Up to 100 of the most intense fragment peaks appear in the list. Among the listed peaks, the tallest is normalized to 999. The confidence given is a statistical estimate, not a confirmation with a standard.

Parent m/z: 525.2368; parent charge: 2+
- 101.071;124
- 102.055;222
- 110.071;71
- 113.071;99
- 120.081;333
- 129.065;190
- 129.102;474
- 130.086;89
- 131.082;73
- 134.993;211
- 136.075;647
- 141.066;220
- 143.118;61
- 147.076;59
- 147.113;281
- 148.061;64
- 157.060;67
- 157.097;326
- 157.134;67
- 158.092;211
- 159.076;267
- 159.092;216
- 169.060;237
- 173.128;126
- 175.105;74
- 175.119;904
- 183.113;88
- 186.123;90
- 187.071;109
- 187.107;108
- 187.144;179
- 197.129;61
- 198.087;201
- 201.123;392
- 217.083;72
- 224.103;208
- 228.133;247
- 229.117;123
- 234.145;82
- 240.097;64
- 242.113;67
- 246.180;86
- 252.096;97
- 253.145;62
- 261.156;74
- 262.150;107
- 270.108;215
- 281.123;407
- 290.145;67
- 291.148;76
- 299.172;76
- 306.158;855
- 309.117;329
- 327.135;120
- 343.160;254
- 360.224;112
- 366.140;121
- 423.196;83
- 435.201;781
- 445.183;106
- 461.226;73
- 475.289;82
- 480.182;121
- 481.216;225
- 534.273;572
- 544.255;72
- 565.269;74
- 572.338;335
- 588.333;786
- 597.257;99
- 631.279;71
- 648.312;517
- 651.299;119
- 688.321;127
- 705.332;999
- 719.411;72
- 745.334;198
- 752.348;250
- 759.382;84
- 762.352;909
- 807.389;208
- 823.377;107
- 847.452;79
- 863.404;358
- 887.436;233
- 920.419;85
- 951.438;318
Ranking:
1. EGTGGNVEMR | 99%
Elemental formula: C40H68N14O17S
Monoisotopic mass: 1048.4608 Da
Matched intensity: 45%
From protein: Protein-export membrane protein SecF (secF, Q9KTY6)
Location: 113-122
Precursor neutral mass: 1048.459 Da
Order not shown by the fragments: none
Annotated peaks: a1 102.055; y1-NH3 158.092; a2 159.076; b2-H2O 169.060; y1 175.119; b2 187.071; internal-VE-CO 201.123; internal-VE 229.117; b3-H2O 270.108; y2 306.158; internal-NVE 343.160; y8-H2O 2+ 423.196; y3 435.201; y4 534.273; b7-H2O 597.257; y5-NH3 631.279; y5 648.312; y6 705.332; y7-NH3 745.334; y7 762.352; y8 863.404; y9 920.419

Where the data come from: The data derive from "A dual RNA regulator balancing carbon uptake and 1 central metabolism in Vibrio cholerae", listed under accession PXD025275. Sample: Vibrio cholerae O1 biovar El Tor str. N16961. Co-immunoprecipitation proteomics to identify proteins binding the small protein VcdP in Vibrio cholerae. Wild-type cells carrying an empty vector control or a SPA-tagged VcdP over-expression plasmid were pulled down with anti-FLAG antibody, in three replicates each. Enzymatic digestion was performed using trypsin. Tandem mass spectra were obtained on Q Exactive Plus by means of HCD fragmentation.